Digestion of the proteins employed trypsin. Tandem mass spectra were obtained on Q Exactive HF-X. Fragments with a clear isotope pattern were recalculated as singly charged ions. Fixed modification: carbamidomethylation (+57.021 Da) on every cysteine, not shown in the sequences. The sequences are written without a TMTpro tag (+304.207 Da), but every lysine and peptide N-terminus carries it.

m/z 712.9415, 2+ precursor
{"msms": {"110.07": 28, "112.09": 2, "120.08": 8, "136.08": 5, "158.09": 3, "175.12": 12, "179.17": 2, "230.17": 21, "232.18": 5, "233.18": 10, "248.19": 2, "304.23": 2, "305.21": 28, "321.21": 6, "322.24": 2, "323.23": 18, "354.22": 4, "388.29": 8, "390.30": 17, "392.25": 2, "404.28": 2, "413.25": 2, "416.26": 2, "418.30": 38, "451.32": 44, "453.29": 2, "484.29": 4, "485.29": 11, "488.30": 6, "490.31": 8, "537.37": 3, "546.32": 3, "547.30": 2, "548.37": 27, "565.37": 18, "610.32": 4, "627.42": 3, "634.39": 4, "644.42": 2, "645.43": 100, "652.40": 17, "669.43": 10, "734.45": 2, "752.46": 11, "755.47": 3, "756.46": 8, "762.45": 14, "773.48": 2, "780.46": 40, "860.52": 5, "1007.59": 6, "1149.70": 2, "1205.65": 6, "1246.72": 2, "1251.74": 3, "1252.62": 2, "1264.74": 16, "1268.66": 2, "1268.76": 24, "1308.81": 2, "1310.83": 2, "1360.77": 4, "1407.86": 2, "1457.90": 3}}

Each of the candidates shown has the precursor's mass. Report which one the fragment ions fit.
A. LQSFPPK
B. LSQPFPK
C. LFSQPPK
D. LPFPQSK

Selected: C, LFSQPPK. b and y ions matched in the spectrum: 6 for A, 4 for B, 10 for C and 3 for D.

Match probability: 0.99
Peak labels: 120.08 = immonium F | 305.21 = intact tag | 390.30 = a1 | 418.30 = b1 | 451.32 = y1 | 537.37 = a2 | 548.37 = y2 | 565.37 = b2 | 627.42 = y3-18 | 634.39 = b3-18 | 645.43 = y3 | 652.40 = b3 | 752.46 = a4 | 755.47 = y4-18 | 756.46 = y4-17 | 762.45 = b4-18 | 773.48 = y4 | 780.46 = b4 | 860.52 = y5 | 1007.59 = y6